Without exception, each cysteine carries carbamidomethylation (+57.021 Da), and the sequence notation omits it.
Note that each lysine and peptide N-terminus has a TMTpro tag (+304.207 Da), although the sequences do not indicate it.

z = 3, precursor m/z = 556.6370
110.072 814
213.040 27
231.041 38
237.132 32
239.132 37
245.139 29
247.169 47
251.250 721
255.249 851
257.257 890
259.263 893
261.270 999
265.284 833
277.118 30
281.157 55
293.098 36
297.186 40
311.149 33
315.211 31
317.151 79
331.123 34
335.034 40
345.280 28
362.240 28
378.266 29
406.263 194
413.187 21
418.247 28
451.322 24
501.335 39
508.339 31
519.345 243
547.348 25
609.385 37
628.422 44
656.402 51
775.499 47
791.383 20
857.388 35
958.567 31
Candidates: {"TLHNCETGK": "99%"}
Modifications: only the fixed ones | Molecular formula: C58[13C]14H120N16[15N]4O22S | Bond coverage: 6 of 8 | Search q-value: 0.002 | Neutral mass: 1666.889 Da | Order taken from the database: N4-E6
Peak annotations: imm. H 110.072 | a1 378.266 | b1 406.263 | y1 451.322 | b2-H2O 501.335 | y2 508.339 | b2 519.345 | y3 609.385 | b3 656.402

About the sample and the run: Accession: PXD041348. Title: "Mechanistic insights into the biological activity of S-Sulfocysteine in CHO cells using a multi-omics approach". Sampled organism(s): Cricetulus griseus. Peptides were produced with trypsin as the protease. Spectrometer: timsTOF Pro.